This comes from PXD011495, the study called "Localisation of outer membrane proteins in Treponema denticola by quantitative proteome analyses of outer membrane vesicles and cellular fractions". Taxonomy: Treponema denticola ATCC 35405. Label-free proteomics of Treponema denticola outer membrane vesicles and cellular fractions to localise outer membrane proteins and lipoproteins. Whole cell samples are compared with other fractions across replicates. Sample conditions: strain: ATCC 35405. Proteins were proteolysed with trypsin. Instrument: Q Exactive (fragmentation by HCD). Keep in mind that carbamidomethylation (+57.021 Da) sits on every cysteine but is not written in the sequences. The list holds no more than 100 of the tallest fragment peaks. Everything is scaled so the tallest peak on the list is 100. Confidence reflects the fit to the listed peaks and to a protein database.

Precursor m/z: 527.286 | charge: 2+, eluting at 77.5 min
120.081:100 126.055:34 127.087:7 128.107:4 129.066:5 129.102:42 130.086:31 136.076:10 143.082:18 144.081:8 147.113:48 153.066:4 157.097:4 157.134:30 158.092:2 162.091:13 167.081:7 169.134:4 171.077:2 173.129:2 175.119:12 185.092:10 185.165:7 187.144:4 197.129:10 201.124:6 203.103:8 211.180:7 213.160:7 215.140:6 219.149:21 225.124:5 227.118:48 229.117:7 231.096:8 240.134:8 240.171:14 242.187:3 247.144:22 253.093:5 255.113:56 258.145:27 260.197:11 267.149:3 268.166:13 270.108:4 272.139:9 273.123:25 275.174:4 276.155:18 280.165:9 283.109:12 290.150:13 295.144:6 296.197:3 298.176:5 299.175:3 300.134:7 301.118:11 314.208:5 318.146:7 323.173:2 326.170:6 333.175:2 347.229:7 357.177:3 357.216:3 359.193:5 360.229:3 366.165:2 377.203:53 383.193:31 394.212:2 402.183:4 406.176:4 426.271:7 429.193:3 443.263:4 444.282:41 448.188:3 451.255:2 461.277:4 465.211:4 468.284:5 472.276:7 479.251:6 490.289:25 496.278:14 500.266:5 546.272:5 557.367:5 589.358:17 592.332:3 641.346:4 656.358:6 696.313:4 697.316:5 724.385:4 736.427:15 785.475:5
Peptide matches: {"(+42.01)-QFFVITEK": "moderate, 80%"}
Peak identities: 120.081 Imm-F, 129.102 y1-18, 130.086 y1-17, 143.082 a1, 147.113 y1, 171.077 b1, 258.145 y2-18, 276.155 y2, 290.150 a2, 296.197 int VIT-18, 300.134 b2-18, 301.118 b2-17, 314.208 int VIT, 318.146 b2, 359.193 y3-18, 360.229 int FVI, 377.203 y3, 394.212 int FFV, 448.188 b3-17, 461.277 int FVIT, 465.211 b3, 472.276 y4-18, 490.289 y4, 546.272 b4-18, 589.358 y5, 736.427 y6